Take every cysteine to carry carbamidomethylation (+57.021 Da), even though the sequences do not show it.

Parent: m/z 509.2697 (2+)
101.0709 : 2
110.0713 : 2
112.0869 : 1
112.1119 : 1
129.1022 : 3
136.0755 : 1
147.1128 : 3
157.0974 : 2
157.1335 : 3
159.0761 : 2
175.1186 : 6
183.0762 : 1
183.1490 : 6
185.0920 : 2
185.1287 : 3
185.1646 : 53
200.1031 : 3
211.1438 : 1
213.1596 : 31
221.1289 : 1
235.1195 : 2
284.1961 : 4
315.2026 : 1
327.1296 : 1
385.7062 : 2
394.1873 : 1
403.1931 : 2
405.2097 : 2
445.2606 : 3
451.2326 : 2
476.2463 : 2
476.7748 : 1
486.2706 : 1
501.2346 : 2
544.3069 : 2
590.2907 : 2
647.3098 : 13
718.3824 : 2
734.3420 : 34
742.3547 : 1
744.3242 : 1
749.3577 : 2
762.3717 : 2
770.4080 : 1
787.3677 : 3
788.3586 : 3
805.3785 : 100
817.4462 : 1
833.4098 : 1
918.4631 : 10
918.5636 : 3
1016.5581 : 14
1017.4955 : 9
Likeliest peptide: VLASGNATER (prob. 99%)
Mods: none; Calculated mass: 1016.5251 Da; Backbone bonds with an ion: 8 of 9; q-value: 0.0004; Order taken from the database: T8-E9
Assigned peaks: 112.0869 = Imm-R-NH3, 157.1335 = int LA-CO, 159.0761 = int AS, 175.1186 = y1, 185.1287 = int LA, 185.1646 = a2, 213.1596 = b2, 284.1961 = b3, 394.1873 = y8-H2O++, 403.1931 = y8++, 405.2097 = y3, 476.2463 = y4, 590.2907 = y5, 647.3098 = y6, 734.3420 = y7, 787.3677 = y8-H2O, 788.3586 = y8-NH3, 805.3785 = y8, 918.4631 = y9

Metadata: Organism of origin: Nicotiana benthamiana. Recorded for this sample: material: leaf nuclear fractions and isolated Cajal bodies; extract: fluorescence-activated sorted nuclei and particles, crosslink reversed; method: label-free, Orbitrap Exploris 480, top20 HCD; pooled peak list. Protein cleavage by trypsin. Fragment m/z values are singly charged equivalents where a charge could be assigned, and as recorded otherwise.